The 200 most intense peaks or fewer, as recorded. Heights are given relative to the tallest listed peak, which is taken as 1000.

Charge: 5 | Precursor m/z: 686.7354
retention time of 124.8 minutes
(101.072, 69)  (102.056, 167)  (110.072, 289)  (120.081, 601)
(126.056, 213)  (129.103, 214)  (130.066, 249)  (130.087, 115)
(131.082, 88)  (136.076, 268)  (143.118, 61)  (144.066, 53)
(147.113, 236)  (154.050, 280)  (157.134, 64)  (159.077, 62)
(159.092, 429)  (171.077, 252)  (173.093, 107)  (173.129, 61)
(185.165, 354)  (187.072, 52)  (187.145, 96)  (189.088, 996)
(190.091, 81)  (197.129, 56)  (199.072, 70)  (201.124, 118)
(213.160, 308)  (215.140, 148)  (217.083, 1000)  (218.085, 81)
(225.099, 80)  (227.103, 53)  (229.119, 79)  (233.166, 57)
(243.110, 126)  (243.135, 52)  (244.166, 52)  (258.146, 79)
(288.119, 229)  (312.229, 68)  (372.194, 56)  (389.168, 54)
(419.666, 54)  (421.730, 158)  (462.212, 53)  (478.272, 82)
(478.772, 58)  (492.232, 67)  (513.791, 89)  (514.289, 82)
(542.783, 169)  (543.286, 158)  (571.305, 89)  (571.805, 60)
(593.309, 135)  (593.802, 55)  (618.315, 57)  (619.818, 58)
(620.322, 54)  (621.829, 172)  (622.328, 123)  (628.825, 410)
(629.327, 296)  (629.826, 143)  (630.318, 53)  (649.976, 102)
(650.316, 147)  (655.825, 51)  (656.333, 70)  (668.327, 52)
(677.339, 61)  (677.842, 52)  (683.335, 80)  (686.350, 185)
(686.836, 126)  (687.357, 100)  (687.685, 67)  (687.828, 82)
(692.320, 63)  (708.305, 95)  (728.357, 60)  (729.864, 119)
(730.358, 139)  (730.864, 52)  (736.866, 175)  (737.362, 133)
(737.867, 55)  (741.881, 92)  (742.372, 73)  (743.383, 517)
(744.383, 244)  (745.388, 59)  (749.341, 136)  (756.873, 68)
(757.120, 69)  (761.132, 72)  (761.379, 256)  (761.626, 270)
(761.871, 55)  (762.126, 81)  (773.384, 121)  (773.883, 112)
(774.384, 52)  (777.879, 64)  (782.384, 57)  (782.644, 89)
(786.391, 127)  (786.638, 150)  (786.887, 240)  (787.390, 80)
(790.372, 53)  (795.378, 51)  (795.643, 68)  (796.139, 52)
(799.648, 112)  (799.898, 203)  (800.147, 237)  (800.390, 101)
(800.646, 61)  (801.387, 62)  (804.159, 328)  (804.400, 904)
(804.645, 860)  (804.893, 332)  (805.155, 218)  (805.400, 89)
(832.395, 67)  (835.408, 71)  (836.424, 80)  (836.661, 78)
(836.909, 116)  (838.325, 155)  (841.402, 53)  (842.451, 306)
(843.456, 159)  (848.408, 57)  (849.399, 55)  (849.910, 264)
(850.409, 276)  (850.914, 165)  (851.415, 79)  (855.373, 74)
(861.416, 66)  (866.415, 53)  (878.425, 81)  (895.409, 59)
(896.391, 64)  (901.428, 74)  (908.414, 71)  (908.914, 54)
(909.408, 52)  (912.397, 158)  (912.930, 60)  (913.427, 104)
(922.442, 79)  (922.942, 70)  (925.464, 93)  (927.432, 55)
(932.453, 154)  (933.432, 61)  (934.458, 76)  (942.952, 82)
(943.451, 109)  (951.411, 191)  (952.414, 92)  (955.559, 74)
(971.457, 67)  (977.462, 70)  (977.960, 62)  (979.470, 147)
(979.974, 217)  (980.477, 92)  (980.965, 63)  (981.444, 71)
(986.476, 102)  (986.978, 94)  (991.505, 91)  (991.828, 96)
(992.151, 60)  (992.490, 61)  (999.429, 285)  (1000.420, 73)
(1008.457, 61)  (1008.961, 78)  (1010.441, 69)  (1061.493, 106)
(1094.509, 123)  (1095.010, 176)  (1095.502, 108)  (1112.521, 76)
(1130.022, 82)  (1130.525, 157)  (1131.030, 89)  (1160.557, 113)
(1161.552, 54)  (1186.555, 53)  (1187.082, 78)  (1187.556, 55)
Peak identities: immonium E = 102.056 | immonium H = 110.072 | immonium Y = 136.076 | immonium W = 159.092 | a2 = 189.088 | a2 isotope = 190.091 | b2-H2O = 199.072 | b2 = 217.083 | b2 isotope = 218.085 | y2-H2O = 225.099 | y2 = 243.110 | b3 = 288.119 | y7++ = 372.194 | b4 = 389.168 | y8++ = 421.730 | y9++ = 478.272 | y9++ isotope = 478.772 | y10++ = 513.791 | y10++ isotope = 514.289 | y11++ = 571.305 | y11++ isotope = 571.805 | y12++ = 621.829 | y12++ isotope = 622.328 | y13-H2O++ = 677.339 | y13-H2O++ isotope = 677.842 | p-NH3^5 = 683.335 | b13-NH3++ = 728.357 | y14++ = 729.864 | b13++ = 736.866 | b13++ isotope = 737.362 | b13++ 2nd isotope = 737.867 | y7 = 743.383 | y7 isotope = 744.383 | y7 2nd isotope = 745.388 | y15++ = 773.384 | y15++ isotope = 773.883 | y15++ 2nd isotope = 774.384 | b15-NH3++ = 841.402 | y8 = 842.451 | y8 isotope = 843.456 | b15++ = 849.910 | b15++ isotope = 850.409 | b15++ 2nd isotope = 850.914 | b15++ 3rd isotope = 851.415 | y16++ = 866.415 | b16++ = 942.952 | b16++ isotope = 943.451 | b17-H2O++ = 977.462 | b17-H2O++ isotope = 977.960 | y18++ = 979.470 | y18++ isotope = 979.974 | y18++ 2nd isotope = 980.477 | b17++ = 986.476 | b17++ isotope = 986.978 | b19++ = 1094.509 | b19++ isotope = 1095.010 | b19++ 2nd isotope = 1095.502
ID: SEATPYRPLERGDPEWSSETDALVGSRLSHS
Reliability: 0.90
PTMs: none | Chemical formula: C146H225N43O53 | Calculated mass: 3428.6233 Da | Bonds covered: 14 of 30 | Precursor neutral mass: 3428.641 Da | Residues the ladder does not order: S1-E2, P5-D13, P14-E15, S18-E19, G25-S29, H30-S31

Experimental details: Species of origin: Homo sapiens. The sample: method: Q Exactive, LC-MS/MS. Peptides were fragmented with HCD.